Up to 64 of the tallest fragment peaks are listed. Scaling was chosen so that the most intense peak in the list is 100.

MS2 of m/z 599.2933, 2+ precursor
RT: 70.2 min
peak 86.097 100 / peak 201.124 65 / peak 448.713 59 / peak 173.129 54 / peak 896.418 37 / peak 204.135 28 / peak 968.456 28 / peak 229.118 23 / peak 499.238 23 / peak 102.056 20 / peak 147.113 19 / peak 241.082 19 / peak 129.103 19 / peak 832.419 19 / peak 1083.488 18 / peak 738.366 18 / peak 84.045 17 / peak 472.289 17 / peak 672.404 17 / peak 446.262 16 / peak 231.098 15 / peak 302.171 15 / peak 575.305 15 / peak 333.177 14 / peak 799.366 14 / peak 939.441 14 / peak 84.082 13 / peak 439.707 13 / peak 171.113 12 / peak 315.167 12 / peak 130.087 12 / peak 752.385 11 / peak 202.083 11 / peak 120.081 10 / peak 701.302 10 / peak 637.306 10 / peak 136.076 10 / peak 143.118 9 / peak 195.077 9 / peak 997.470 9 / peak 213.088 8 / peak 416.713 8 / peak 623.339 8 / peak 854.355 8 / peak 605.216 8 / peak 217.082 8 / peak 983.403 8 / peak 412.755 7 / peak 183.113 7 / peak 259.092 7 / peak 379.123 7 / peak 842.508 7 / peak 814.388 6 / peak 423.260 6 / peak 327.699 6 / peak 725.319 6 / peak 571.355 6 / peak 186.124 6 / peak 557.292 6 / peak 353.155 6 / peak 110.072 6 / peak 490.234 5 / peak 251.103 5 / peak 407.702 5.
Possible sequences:
1) SITPGTEFM(ox)AK (confident, 99%)
Mods: oxidation on M9 | Calculated monoisotopic mass: 1196.5747 Da | Intensity explained: 56% | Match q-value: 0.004 | Precursor neutral mass: 1196.572 Da
Fragment annotation: [(86.097, "imm L/I"), (201.124, "b2"), (448.713, "y8++"), (173.129, "a2"), (896.418, "y8"), (499.238, "y9++"), (102.056, "imm E"), (147.113, "y1"), (129.103, "y1-H2O"), (832.419, "y8-CH4SO"), (84.045, "imm E-H2O"), (231.098, "internal TE"), (302.171, "b3"), (799.366, "y7"), (84.082, "imm K-NH3"), (439.707, "y8-H2O++"), (130.087, "y1-NH3"), (120.081, "imm F"), (997.470, "y9"), (213.088, "internal TE-H2O"), (416.713, "y8-CH4SO++"), (183.113, "b2-H2O"), (725.319, "y6-NH3"), (557.292, "b6"), (490.234, "y9-H2O++")]

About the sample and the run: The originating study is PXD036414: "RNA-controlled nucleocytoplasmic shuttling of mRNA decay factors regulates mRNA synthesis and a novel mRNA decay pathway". The sample analysed here came from Saccharomyces cerevisiae. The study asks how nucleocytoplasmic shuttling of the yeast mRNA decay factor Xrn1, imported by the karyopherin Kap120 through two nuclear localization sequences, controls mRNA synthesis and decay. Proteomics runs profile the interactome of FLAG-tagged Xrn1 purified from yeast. Recorded for this sample: treatment: anti-FLAG pull-down (bait Xrn1-FLAG); extract: SDS-PAGE in-gel tryptic digest. Peptides were produced with trypsin as the protease. The mass spectrometer used was Q Exactive, with HCD as the fragmentation method.